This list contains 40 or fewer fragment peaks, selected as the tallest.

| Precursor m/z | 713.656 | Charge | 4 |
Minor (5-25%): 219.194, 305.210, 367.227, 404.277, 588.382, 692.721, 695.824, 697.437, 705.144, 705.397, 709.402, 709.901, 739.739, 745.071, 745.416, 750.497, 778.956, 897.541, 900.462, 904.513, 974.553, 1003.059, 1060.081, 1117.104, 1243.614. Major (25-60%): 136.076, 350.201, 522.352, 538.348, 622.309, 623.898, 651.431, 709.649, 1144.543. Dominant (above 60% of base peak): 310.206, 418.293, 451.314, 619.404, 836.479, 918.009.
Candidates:
- (+304.21)-IPDK(+304.21)LAFYDYIGNNPAK(+304.21) | very high
PTMs: an iTRAQ 8-plex tag on the N-terminus, an iTRAQ 8-plex tag on K4 and an iTRAQ 8-plex tag on K17
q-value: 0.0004
Protein: Photosystem II CP47 reaction center protein (psbB, A0A6B9XNA4)
Residues: 305-321
Protein's organism: Phaeodactylum tricornutum
Observed mass: 2850.595 Da
Residues whose order the peaks leave open: P2-L5
Ion assignments: 136.076 -> Y immonium, 305.210 -> intact tag, 310.206 -> y3++, 367.227 -> y4++, 418.293 -> b1+, 451.314 -> y1+, 522.352 -> y2+, 588.382 -> b5++, 619.404 -> y3+, 623.898 -> b6++, 697.437 -> b7++, 709.402 -> parent-NH3++++, 709.649 -> parent-NH3++++ M+1, 709.901 -> parent-NH3++++ M+2, 778.956 -> b8++, 836.479 -> b9++, 904.513 -> y6+, 918.009 -> b10++, 974.553 -> b11++, 1003.059 -> b12++, 1060.081 -> b13++, 1117.104 -> b14++

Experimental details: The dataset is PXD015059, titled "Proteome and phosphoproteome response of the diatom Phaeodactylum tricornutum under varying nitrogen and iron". The sample was prepared from Phaeodactylum tricornutum. Experimental condition: material: cells. The digesting enzyme was trypsin. Which instrument? LTQ Orbitrap Velos.